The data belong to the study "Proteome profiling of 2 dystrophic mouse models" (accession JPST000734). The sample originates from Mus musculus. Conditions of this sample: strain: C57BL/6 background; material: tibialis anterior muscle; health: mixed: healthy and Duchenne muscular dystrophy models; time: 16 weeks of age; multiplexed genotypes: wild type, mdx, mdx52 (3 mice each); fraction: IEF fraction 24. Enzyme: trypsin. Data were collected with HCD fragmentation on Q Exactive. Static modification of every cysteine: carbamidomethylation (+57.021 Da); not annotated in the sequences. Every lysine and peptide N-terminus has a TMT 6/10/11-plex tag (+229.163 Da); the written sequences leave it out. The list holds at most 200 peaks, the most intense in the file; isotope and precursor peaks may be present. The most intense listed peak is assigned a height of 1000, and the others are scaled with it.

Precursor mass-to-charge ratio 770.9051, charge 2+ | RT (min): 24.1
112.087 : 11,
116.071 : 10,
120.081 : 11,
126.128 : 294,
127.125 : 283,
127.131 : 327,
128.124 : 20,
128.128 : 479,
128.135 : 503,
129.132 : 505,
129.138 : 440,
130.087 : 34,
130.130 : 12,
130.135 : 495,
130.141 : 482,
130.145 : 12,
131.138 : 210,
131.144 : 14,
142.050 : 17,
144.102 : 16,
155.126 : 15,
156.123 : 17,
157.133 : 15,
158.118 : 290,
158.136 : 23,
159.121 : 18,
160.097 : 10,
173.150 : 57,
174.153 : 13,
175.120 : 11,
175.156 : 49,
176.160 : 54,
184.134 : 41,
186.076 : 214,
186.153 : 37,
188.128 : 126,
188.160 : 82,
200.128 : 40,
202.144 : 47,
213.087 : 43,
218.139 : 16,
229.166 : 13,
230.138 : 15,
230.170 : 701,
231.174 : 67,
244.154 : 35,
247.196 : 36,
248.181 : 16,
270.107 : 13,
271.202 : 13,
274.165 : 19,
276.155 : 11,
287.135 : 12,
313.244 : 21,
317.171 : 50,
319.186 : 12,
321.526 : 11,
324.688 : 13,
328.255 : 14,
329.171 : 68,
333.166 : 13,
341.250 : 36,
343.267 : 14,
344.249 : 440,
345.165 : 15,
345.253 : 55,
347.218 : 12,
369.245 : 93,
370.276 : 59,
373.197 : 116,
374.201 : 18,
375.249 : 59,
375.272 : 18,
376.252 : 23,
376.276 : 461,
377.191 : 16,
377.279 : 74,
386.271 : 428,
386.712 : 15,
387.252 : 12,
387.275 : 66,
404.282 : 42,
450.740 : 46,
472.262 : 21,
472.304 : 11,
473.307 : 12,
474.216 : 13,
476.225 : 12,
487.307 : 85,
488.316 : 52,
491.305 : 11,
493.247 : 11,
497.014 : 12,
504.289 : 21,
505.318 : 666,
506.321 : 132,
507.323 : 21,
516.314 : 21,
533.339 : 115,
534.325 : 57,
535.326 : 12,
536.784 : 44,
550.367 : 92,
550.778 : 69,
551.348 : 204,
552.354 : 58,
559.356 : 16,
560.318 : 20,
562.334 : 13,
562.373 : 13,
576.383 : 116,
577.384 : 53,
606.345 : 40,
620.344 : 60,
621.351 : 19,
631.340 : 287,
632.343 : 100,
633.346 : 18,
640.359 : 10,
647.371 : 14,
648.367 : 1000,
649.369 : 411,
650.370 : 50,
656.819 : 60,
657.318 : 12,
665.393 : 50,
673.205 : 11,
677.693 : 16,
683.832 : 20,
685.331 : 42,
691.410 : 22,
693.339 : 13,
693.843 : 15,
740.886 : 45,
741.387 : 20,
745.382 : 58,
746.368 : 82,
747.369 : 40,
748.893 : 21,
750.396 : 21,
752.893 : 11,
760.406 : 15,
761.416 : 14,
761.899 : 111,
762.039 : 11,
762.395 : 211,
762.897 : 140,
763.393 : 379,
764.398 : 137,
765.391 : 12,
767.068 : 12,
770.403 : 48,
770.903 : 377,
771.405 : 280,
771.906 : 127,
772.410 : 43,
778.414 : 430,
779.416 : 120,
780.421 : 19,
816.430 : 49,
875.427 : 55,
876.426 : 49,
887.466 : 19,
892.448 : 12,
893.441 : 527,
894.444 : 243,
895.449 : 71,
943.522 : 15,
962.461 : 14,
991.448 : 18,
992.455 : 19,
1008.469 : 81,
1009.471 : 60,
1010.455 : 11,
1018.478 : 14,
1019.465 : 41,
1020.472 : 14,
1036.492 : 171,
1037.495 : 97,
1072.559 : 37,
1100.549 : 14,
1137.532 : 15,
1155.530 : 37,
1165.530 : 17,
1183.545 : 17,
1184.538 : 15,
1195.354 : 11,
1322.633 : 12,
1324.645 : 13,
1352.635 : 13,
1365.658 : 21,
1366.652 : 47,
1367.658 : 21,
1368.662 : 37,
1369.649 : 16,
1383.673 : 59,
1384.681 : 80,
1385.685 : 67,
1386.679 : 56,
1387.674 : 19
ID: RFN(deam)DGTDEK
P(correct): 99%
Modified residues: deamidation on N3; Molecular formula: C60[13C]8H107N15[15N]2O23; Precursor mass error: +1.4 ppm; Matched intensity: 73%; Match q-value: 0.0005; Protein match: ATP synthase F(1) complex subunit alpha, mitochondrial (Atp5f1a, Q03265); Precursor neutral mass: 1539.796 Da; Order not fixed by the main ion series: G5-T6
Ions assigned: 376.276 y1, 505.318 y2, 620.344 y3, 778.414 y5, 893.441 y6, 1008.469 y7, 1155.530 y8, 386.271 b1, 533.339 b2, 648.367 b3, 763.393 b4, 1036.492 b7, 1165.530 b8, 487.307 y2-H2O, 760.406 y5-H2O, 875.427 y6-H2O, 991.448 y7-NH3, 1137.532 y8-H2O, 516.314 b2-NH3, 631.340 b3-NH3, 745.382 b4-H2O, 746.368 b4-NH3, 373.197 b4-H2O++, 1018.478 b7-H2O, 1019.465 b7-NH3, 761.899 precursor-H2O++, 762.395 precursor-NH3++, 770.903 precursor++, 112.087 imm. R-NH3, 120.081 imm. F, 230.170 cleaved tag, 126.128 tag reporter, 127.125 tag reporter, 127.131 tag reporter, 128.124 tag reporter, 128.128 tag reporter, 128.135 tag reporter, 129.132 tag reporter, 129.138 tag reporter, 130.130 tag reporter, 130.135 tag reporter, 130.141 tag reporter, 130.145 tag reporter, 131.138 tag reporter, 131.144 tag reporter, 231.174 cleaved tag M+1, 377.279 y1 M+1, 387.275 b1 M+1, 506.321 y2 M+1, 507.323 y2 M+2, 621.351 y3 M+1, 632.343 b3-NH3 M+1, 633.346 b3-NH3 M+2, 649.369 b3 M+1, 650.370 b3 M+2, 747.369 b4-NH3 M+1, 761.416 y5-H2O M+1, 762.897 precursor-NH3++ M+1, 764.398 b4 M+1, 771.405 precursor++ M+1, 771.906 precursor++ M+2, 772.410 precursor++ M+3, 779.416 y5 M+1, 780.421 y5 M+2, 876.426 y6-H2O M+1, 894.444 y6 M+1, 895.449 y6 M+2, 992.455 y7-NH3 M+1, 1009.471 y7 M+1, 1020.472 b7-NH3 M+1, 1037.495 b7 M+1